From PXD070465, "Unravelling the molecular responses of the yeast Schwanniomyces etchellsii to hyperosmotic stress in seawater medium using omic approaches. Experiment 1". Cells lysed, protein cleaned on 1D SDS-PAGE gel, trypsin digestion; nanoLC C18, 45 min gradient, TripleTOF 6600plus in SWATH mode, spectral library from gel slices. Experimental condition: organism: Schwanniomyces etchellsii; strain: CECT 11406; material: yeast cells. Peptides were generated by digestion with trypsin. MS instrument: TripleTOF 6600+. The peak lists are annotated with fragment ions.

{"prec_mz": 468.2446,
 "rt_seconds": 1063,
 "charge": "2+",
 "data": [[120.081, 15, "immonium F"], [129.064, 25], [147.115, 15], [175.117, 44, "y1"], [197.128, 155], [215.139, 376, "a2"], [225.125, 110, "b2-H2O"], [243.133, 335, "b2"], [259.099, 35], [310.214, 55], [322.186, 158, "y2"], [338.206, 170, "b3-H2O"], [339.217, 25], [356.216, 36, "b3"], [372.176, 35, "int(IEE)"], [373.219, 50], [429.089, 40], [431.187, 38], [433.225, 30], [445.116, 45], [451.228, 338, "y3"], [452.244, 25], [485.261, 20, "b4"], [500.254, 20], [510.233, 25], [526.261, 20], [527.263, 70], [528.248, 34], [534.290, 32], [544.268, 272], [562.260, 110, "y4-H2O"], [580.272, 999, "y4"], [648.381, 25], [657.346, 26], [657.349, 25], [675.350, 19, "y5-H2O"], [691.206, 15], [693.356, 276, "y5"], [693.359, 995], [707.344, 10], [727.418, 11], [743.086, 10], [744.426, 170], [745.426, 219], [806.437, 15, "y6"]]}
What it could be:
  EIIEEFR	confident
Mods: none
Elemental formula: C42H66N10O14
Calculated mass: 934.4760 Da
Mass error: -1.4 ppm
Measured neutral mass: 934.475 Da
Residues whose order the peaks leave open: none